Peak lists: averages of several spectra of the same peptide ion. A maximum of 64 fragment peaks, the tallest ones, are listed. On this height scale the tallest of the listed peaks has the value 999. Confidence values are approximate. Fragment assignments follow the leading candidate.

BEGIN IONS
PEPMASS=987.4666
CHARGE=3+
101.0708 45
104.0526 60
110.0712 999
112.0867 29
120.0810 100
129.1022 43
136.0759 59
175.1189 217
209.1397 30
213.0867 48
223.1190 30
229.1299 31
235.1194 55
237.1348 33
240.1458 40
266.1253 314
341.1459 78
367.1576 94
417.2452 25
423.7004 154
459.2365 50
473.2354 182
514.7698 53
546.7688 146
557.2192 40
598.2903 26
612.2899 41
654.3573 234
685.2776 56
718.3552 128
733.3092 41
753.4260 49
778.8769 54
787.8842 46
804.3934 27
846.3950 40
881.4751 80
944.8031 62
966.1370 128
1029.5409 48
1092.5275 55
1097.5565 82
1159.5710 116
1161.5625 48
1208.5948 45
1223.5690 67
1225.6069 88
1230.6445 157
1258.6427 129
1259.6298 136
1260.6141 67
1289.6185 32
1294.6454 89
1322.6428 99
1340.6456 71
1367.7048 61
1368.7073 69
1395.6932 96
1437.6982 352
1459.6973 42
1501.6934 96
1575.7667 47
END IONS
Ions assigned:
* 175.1189 = y1 +R
* 417.2452 = y3 +IE
* 718.3552 = y6 +PGM[+15.9949]
* 1161.5625 = y10
* 1289.6185 = y11 +Q
* 1501.6934 = y13 +PD
* 733.3092 = b5
* 367.1576 = b5^2+
* 846.3950 = b6 +I
* 423.7004 = b6^2+
* 473.2354 = b7^2+ +V
* 1092.5275 = b8 +F
* 546.7688 = b8^2+
* 1223.5690 = b9 +M
* 612.2899 = b9^2+
* 1322.6428 = b10 +V
* 1459.6973 = b11 +H
* 778.8769 = b12^2+ +P
* 654.3573 = y6-CH4SO
* 753.4260 = y7-CH4SO
* 881.4751 = y8-CH4SO
* 1097.5565 = y10-CH4SO
* 1225.6069 = y11-CH4SO
* 1340.6456 = y12-CH4SO
* 1437.6982 = y13-CH4SO
* 240.1458 = b2-CH4SO
* 1159.5710 = b9-CH4SO
* 1258.6427 = b10-CH4SO
* 1395.6932 = b11-CH4SO
* 1294.6454 = a10
* 966.1370 = p-CH4SO^3+
* 209.1397 = internal-VH-CO
* 213.0867 = internal-PD
* 235.1194 = internal-HP
* 237.1348 = internal-VH
* 341.1459 = internal-PDQ
* 557.2192 = internal-PDQSE
* 685.2776 = internal-PDQSEQ
* 101.0708 = immonium Q
* 104.0526 = immonium M
* 110.0712 = immonium H
* 112.0867 = immonium R-NH3
* 120.0810 = immonium F
* 136.0759 = immonium Y
* 1259.6298 = b10-CH4SO 13C
* 1260.6141 = b10-CH4SO 13C2
Top hit: M[+15.9949]RHYEIVFMVHPDQSEQVPGM[+15.9949]IER, probability 0.99
Formula: C128H198N36O39S3
Cleavages seen: 13 of 23
Source protein: Small ribosomal subunit protein bS6 (rpsF, P02358)

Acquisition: Sample organism: Escherichia coli. Precursor fragmentation: HCD.